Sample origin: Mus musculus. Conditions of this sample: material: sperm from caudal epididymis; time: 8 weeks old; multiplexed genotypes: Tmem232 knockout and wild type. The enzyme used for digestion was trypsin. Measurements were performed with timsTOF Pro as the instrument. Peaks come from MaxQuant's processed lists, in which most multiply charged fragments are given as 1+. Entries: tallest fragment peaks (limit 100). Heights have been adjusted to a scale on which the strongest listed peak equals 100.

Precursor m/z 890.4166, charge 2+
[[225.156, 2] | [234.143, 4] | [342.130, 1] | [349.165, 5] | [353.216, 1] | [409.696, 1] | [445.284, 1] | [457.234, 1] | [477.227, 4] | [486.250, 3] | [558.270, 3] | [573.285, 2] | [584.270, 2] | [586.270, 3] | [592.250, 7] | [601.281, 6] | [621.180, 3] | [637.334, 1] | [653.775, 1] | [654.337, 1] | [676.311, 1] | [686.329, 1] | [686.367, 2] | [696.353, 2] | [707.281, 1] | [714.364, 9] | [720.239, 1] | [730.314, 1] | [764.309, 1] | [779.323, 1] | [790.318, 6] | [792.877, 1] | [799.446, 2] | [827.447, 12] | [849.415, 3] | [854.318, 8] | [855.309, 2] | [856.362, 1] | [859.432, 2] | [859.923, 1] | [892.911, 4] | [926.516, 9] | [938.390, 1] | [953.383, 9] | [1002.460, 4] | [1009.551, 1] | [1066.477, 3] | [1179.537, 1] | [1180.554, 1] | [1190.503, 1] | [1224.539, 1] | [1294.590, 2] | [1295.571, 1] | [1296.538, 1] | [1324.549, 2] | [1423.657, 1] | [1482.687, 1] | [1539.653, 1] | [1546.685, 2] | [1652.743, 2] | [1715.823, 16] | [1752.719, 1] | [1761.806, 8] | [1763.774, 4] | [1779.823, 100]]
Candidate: KLEDDILVM(ox)DDQN(deam)SK - strong; KLEDDILVM(ox)DDQ(deam)NSK - very weak
Too few site-determining ions to place the modification firmly.
Explained intensity: 71%
Backbone bonds with an ion: 10 of 14
Source protein: Myosin-11 (Myh11, O08638)
Location: 982-996
Precursor neutral mass: 1778.819 Da
Stretches of unproven order: K1-D4, S14-K15
Labelled peaks (best match): 1779.823 (precursor); 827.447 (b7); 953.383 (y8); 714.364 (b6); 926.516 (b8); 854.318 (y7); 592.250 (y5); 790.318 (y7-CH4SO); 601.281 (b5); 349.165 (y3); 477.227 (y4); 234.143 (y2); 1066.477 (y9); 486.250 (b4); 586.270 (b10-NH3++); 696.353 (b6-H2O); 225.156 (b2-NH3); 573.285 (a5); 686.367 (a6); 799.446 (a7); 1294.590 (y11); 1546.685 (b13); 707.281 (y6); 1009.551 (b9-CH4SO); 1179.537 (y10); 1482.687 (b13-CH4SO); 353.216 (b3-H2O)